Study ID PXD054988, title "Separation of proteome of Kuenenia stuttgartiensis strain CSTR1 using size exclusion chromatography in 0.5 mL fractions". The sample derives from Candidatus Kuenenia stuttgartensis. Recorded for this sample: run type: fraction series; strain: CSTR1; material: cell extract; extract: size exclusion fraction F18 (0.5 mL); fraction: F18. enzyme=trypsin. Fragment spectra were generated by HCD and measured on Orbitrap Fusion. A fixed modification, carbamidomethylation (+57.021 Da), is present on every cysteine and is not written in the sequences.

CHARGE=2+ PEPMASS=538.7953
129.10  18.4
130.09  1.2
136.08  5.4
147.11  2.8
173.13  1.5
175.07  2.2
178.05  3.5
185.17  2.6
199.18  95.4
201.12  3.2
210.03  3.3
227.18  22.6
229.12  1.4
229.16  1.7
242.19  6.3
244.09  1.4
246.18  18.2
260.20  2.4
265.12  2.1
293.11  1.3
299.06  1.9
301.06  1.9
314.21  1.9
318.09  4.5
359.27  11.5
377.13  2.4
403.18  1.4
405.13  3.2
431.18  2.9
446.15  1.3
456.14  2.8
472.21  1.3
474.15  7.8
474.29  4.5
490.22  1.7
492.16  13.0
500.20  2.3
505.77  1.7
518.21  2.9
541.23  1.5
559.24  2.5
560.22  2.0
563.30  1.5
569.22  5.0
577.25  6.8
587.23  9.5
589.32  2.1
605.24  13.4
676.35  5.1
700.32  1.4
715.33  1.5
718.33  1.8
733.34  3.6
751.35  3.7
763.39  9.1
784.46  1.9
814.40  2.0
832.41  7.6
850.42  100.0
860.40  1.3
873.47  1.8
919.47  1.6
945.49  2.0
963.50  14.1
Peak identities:
| m/z | ion |
|---|---|
| 246.18 | y2 +KV |
| 359.27 | y3 +L |
| 474.29 | y4 +D |
| 589.32 | y5 +D |
| 676.35 | y6 +S |
| 763.39 | y7 +S |
| 850.42 | y8 +S |
| 963.50 | y9 +I |
| 227.18 | b2 +II |
| 314.21 | b3 +S |
| 718.33 | b7 |
| 229.16 | y2-17 |
| 832.41 | y8-18 |
| 945.49 | y9-18 |
| 700.32 | b7-18 |
| 199.18 | a2 |
| 173.13 | int. IS-28 |
| 175.07 | int. SS |
| 201.12 | int. IS |
| 229.12 | int. DL |
| 242.19 | int. LK |
| 318.09 | int. SDD |
| 377.13 | int. SSSD |
| 405.13 | int. SSDD |
| 431.18 | int. SDDL |
Sequence: IISSSDDLKV (firm)
Mods: none; Formula: C46H81N11O18; Theoretical neutral mass: 1075.5761 Da; Explained intensity: 69%; Backbone bonds with an ion: 8 of 9; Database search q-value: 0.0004; Source protein: ATP-dependent Clp protease proteolytic subunit (clp, Q1PYX1); Position in protein: 199-208; Measured neutral mass: 1075.576 Da